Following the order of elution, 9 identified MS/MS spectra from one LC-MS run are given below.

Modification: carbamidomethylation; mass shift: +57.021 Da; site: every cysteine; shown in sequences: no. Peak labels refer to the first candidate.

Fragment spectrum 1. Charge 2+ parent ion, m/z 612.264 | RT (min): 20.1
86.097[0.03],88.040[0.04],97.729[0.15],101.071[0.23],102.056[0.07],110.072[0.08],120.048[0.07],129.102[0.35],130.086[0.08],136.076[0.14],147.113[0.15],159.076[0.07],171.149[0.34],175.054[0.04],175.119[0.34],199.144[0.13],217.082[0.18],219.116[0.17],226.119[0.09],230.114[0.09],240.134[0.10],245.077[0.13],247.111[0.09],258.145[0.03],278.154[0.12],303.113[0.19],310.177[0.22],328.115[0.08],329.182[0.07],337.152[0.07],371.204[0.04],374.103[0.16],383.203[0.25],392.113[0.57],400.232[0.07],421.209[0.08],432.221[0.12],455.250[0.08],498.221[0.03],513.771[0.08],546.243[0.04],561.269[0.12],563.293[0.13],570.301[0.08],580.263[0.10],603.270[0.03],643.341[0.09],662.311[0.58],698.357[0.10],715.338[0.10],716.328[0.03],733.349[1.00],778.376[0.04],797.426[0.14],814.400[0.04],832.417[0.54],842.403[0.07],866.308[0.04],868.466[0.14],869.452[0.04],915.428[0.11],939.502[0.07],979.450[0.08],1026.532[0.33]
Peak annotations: 175.12 y1, 432.22 y3, 561.27 y4, 662.31 y5, 733.35 y6, 832.42 y7, 979.45 y8, 245.08 b2, 392.11 b3, 715.34 y6-H2O, 716.33 y6-NH3, 814.40 y7-H2O, 546.24 y9-NH3++, 328.12 b3-CH4SO, 374.10 b3-H2O, 498.22 b5-CH4SO, 88.04 a1, 217.08 a2, 580.26 parent-CH4SO++, 219.12 M[Oxidation]V-CO internal, 247.11 M[Oxidation]V internal, 101.07 immonium Q, 102.06 immonium E
Peptide: DEM[Oxidation]VATEQER - 0.99
Mods: oxidation on M3 | Chemical formula: C47H78N14O22S | Calculated mass: 1222.5136 Da | Intensity explained: 51% | Bonds covered: 7 of 9 | Species: Mus musculus
Likely also present: VVSAAVQAQHSK (2+, m/z 612.84): 147.11 y1, 199.14 b2, 371.20 y3, 570.30 y5, 698.36 y6, 797.43 y7, 868.47 y8, 939.50 y9, 1026.53 y10

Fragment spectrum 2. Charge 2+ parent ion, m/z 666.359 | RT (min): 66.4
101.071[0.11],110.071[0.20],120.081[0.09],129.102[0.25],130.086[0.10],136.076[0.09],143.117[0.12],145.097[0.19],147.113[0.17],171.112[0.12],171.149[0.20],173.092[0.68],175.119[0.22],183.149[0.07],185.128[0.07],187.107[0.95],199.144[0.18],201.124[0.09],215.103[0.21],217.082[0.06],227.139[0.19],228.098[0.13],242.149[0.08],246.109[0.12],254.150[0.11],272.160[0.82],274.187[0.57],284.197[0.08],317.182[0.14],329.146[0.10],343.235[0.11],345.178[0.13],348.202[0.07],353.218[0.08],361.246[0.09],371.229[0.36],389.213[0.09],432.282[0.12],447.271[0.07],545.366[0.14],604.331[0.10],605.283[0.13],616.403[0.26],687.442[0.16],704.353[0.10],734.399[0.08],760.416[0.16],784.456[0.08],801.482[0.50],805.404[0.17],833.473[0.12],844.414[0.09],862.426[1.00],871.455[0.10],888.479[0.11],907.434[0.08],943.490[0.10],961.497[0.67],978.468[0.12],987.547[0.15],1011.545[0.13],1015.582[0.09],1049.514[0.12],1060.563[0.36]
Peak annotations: 175.12 y1, 274.19 y2, 389.21 y3, 605.28 y5, 704.35 y6, 805.40 y7, 862.43 y8, 961.50 y9, 1060.56 y10, 173.09 b2, 272.16 b3, 371.23 b4, 844.41 y8-H2O, 943.49 y9-H2O, 254.15 b3-H2O, 353.22 b4-H2O, 145.10 a2, 343.24 a4, 143.12 AV-CO internal, 171.11 AV internal, 171.15 VV-CO internal, 187.11 DV-CO internal, 199.14 VV internal, 201.12 TV internal, 215.10 DV internal, 217.08 TD internal
Peptide: TAVVVGTVTDDVR - 0.99
Mods: none | Chemical formula: C56H98N16O21 | Calculated mass: 1330.7092 Da | Intensity explained: 61% | Bonds covered: 10 of 12 | Species: Mus musculus

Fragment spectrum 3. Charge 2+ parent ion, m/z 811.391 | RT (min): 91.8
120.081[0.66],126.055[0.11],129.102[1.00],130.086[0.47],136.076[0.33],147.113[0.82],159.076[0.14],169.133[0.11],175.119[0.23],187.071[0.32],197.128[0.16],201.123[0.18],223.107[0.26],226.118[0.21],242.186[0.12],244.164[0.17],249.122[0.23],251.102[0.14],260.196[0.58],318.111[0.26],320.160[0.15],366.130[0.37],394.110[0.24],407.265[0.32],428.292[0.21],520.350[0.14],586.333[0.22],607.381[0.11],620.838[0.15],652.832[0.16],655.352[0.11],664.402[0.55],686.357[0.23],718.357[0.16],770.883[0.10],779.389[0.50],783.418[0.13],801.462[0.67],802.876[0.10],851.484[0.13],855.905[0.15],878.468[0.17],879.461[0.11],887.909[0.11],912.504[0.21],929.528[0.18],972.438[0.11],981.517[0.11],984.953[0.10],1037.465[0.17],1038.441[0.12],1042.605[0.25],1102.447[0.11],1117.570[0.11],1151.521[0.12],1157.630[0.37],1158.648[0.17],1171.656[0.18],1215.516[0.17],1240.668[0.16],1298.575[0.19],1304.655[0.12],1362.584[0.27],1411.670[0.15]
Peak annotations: 147.11 y1, 260.20 y2, 407.27 y3, 520.35 y4, 607.38 y5, 664.40 y6, 801.46 y7, 929.53 y8, 1042.61 y9, 1157.63 y10, 1304.66 y11, 652.83 y11++, 718.36 y12++, 187.07 b2, 318.11 b3, 1215.52 b11, 1362.58 b12, 129.10 y1-H2O, 130.09 y1-NH3, 242.19 y2-H2O, 912.50 y8-NH3, 1240.67 y11-CH4SO, 620.84 y11-CH4SO++, 686.36 y12-CH4SO++, 1151.52 b11-CH4SO, 1298.58 b12-CH4SO, 1411.67 b13-CH4SO, 159.08 a2, 779.39 parent-CH4SO++, 802.88 parent-NH3++, 201.12 SL internal, 394.11 MM[Oxidation]D internal, 120.08 immonium F
Peptide: GEMM[Oxidation]DLQHGSLFLK - 0.99
Mods: oxidation on M4 | Chemical formula: C70H112N18O22S2 | Calculated mass: 1620.7640 Da | Intensity explained: 66% | Bonds covered: 12 of 13 | Species: Mus musculus

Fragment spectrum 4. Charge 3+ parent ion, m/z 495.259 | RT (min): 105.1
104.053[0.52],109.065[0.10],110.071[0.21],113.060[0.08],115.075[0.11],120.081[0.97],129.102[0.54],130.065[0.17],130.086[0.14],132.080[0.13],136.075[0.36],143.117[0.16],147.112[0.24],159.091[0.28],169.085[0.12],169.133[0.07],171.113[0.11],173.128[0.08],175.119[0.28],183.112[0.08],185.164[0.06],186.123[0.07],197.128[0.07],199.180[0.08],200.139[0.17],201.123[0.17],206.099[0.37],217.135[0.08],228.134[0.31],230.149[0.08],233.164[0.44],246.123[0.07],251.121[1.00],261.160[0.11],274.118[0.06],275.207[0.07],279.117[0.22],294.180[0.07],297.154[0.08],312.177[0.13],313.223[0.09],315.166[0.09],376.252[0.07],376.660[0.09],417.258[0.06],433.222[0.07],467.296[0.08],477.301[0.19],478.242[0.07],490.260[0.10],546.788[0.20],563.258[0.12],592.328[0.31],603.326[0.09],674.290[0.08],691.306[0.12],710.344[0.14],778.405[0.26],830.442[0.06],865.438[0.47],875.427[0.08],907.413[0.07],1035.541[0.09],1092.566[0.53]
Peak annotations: 147.11 y1, 275.21 y2, 376.25 y3, 477.30 y4, 592.33 y5, 778.41 y6, 865.44 y7, 433.22 y7++, 1035.54 y9, 1092.57 y10, 546.79 y10++, 603.33 y11++, 279.12 b2, 129.10 y1-H2O, 130.09 y1-NH3, 230.15 y4-H2O++, 251.12 a2, 143.12 IG-CO internal, 171.11 IG internal, 173.13 LS-CO internal, 183.11 LS-H2O internal, 201.12 LS internal, 228.13 IGG internal, 233.16 FI-CO internal, 246.12 SW-CO internal, 261.16 FI internal, 274.12 SW internal, 315.17 GGLS internal, 104.05 immonium M, 120.08 immonium F, 159.09 immonium W
Peptide: MFIGGLSWDTTKK - 0.99
Mods: none | Chemical formula: C68H106N16O19S | Calculated mass: 1482.7541 Da | Intensity explained: 67% | Bonds covered: 10 of 12 | Species: Mus musculus

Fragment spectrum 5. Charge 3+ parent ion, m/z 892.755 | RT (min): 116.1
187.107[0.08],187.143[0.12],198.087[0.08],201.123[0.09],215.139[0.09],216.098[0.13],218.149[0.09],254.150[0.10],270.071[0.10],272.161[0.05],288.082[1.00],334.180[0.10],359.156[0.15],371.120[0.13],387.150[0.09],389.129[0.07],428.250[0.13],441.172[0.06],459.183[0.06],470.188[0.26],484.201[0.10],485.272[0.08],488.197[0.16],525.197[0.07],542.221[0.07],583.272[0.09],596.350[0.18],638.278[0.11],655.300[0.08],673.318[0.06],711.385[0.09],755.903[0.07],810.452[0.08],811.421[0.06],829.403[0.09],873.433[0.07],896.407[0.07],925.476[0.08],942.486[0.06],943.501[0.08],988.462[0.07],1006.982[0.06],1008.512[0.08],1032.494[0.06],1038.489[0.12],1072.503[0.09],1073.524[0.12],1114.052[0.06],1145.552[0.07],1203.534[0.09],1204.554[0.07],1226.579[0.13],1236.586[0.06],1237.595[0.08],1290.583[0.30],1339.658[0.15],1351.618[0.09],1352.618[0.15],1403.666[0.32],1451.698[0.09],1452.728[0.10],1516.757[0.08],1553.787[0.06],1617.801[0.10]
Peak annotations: 218.15 y2, 596.35 y5, 711.39 y6, 810.45 y7, 925.48 y8, 1072.50 y9, 1203.53 y10, 1290.58 y11, 1403.67 y12, 1516.76 y13, 1617.80 y14, 873.43 y16++, 1038.49 y19++, 1145.55 y21++, 288.08 b3, 387.15 b4, 488.20 b5, 201.12 y2-NH3, 1008.51 y9-CH4SO, 1226.58 y11-CH4SO, 1339.66 y12-CH4SO, 1553.79 y14-CH4SO, 270.07 b3-H2O, 470.19 b5-H2O, 583.27 b6-H2O, 359.16 a4, 187.14 TI-CO internal, 198.09 TN-H2O internal, 215.14 TI internal, 216.10 TN internal
Peptide: DGDVTITNDGATILSMM[Oxidation]DVDHQIAK - 0.95 / DGDVTITNDGATILSM[Oxidation]MDVDHQIAK - 0.05
The doubt is over which residue is modified.
Mods: oxidation on M17 | Chemical formula: C110H182N30O43S2 | Calculated mass: 2675.2418 Da | Intensity explained: 62% | Bonds covered: 16 of 24 | Species: Mus musculus

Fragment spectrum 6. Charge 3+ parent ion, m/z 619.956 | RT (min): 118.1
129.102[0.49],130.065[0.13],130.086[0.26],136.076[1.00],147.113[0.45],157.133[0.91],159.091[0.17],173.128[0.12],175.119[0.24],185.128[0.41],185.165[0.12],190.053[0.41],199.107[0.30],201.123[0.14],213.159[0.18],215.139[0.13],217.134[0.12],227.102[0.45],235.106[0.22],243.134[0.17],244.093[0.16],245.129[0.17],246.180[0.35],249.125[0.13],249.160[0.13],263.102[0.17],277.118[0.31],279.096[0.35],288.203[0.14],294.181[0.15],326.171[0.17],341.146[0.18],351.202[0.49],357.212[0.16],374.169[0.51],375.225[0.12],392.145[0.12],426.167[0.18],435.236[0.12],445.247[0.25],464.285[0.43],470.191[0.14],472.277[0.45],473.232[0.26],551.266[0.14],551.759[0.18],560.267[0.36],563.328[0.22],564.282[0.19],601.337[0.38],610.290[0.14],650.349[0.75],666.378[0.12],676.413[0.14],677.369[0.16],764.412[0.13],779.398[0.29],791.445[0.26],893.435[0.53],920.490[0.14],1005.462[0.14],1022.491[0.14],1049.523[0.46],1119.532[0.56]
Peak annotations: 147.11 y1, 294.18 y2, 351.20 y3, 464.29 y4, 650.35 y6, 779.40 y7, 893.44 y8, 1119.53 y10, 560.27 y10++, 185.13 b2, 610.29 b5, 129.10 y1-H2O, 130.09 y1-NH3, 551.27 y10-H2O++, 551.76 y10-NH3++, 157.13 a2, 199.11 EP-CO internal, 215.14 EL-CO internal, 227.10 EP internal, 235.11 DF-CO internal, 243.13 EL internal, 244.09 EN internal, 249.13 FE-CO internal, 263.10 DF internal, 277.12 FE internal, 279.10 YD internal, 341.15 PEN internal, 374.17 FEP internal, 392.15 DFE internal, 426.17 YDF internal, 470.19 EPEN internal, 136.08 immonium Y
Peptide: ALYDFEPENEGELGFK - 0.99
Mods: none | Chemical formula: C85H120N18O29 | Calculated mass: 1856.8469 Da | Intensity explained: 63% | Bonds covered: 10 of 15 | Species: Mus musculus

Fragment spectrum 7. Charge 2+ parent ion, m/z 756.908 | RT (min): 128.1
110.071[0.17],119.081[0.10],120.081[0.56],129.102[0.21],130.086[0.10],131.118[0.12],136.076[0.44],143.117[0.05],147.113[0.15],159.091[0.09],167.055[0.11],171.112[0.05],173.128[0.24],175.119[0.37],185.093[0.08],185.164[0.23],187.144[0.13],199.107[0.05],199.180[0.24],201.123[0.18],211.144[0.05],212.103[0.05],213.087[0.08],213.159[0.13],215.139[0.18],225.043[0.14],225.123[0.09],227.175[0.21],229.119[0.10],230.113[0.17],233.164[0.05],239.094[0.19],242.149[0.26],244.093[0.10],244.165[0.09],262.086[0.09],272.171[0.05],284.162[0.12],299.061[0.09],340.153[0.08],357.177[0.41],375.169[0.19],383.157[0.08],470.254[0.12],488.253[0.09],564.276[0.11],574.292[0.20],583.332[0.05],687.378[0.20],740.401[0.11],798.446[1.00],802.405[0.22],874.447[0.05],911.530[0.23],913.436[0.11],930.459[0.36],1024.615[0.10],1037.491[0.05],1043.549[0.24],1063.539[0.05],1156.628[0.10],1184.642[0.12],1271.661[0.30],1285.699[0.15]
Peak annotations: 175.12 y1, 574.29 y6, 687.38 y7, 802.41 y8, 930.46 y9, 1043.55 y10, 1156.63 y11, 1271.66 y12, 242.15 b2, 357.18 b3, 470.25 b4, 913.44 y9-NH3, 225.12 b2-NH3, 340.15 b3-NH3
Peptide: LQDLLQDLGEAAAR - 0.99
Mods: none | Chemical formula: C64H109N19O23 | Calculated mass: 1511.7944 Da | Intensity explained: 29% | Bonds covered: 8 of 13 | Species: Mus musculus

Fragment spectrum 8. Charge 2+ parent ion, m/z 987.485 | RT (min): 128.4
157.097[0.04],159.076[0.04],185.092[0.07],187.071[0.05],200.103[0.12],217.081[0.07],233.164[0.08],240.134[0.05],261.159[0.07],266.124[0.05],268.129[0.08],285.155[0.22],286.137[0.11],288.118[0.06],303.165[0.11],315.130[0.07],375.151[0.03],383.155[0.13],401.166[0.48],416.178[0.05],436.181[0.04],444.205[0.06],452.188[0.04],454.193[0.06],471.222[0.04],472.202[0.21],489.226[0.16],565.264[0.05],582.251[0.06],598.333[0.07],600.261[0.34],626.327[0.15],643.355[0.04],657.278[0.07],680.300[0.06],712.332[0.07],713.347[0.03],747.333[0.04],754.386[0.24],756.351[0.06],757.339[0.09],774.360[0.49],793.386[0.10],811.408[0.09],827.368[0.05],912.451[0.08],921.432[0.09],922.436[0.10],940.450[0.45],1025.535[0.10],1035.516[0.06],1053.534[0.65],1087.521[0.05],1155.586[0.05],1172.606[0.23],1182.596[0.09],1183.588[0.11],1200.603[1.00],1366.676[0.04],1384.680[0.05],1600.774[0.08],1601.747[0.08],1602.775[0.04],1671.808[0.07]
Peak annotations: 303.17 y3, 489.23 y5, 774.36 y8, 921.43 y9, 261.16 b2, 626.33 b5, 754.39 b6, 811.41 b7, 940.45 b8, 1053.53 b9, 1200.60 b10, 1384.68 b12, 1600.77 b14, 1671.81 b15, 157.10 y2-H2O, 285.16 y3-H2O, 286.14 y3-NH3, 471.22 y5-H2O, 472.20 y5-NH3, 756.35 y8-H2O, 757.34 y8-NH3, 922.44 b8-H2O, 1035.52 b9-H2O, 1182.60 b10-H2O, 1366.68 b12-H2O, 233.16 a2, 598.33 a5, 912.45 a8, 1025.54 a9, 1172.61 a10, 159.08 GE-CO internal, 185.09 PS internal, 187.07 GE internal, 200.10 AQ internal, 217.08 TD internal, 266.12 HQ internal, 288.12 TDA internal, 315.13 QGE internal, 375.15 STDA internal, 401.17 PSTD internal, 416.18 TDAQ internal, 452.19 HQGE internal, 600.26 PSTDAQ internal
Peptide: FLLDHQGELFPSTDAQGV - 0.99
Mods: none | Chemical formula: C89H132N22O29 | Calculated mass: 1972.9531 Da | Intensity explained: 84% | Bonds covered: 11 of 17 | Species: Mus musculus

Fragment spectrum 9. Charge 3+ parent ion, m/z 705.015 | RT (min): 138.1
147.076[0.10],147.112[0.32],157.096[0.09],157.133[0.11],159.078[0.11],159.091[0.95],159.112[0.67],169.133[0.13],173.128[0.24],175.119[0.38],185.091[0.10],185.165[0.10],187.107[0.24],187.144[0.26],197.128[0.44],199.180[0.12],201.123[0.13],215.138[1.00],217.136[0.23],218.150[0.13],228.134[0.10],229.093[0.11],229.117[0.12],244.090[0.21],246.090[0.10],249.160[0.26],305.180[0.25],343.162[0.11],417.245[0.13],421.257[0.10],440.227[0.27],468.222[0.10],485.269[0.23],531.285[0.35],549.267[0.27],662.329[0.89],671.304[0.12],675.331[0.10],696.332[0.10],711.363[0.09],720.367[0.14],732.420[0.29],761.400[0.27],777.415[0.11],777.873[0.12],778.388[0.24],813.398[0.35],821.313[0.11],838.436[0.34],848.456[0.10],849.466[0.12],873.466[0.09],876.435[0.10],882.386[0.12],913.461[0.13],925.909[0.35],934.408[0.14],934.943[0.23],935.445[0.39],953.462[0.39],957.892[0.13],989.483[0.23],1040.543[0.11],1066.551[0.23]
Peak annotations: 175.12 y1, 421.26 y3, 838.44 y7, 953.46 y8, 1066.55 y9, 934.94 y16++, 821.31 b7, 934.41 b8, 720.37 y6-NH3, 935.45 y8-H2O, 217.14 a2
Peptide: MITEGCEILLDTSQTFVR - 0.90
Mods: only the fixed ones | Chemical formula: C90H149N23O31S2 | Calculated mass: 2112.0231 Da | Intensity explained: 18% | Bonds covered: 8 of 17 | Species: Mus musculus

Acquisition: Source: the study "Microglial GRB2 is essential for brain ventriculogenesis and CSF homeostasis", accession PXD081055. Organism of origin: Mus musculus. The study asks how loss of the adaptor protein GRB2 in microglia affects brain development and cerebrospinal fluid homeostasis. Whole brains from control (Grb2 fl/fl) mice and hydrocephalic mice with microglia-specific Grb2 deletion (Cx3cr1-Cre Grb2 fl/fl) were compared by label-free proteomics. Conditions of this sample: material: whole brain; genotype: wild type (Grb2 fl/fl control). The proteins underwent trypsin digestion. Acquisition details: instrument Q Exactive Plus, fragmentation HCD.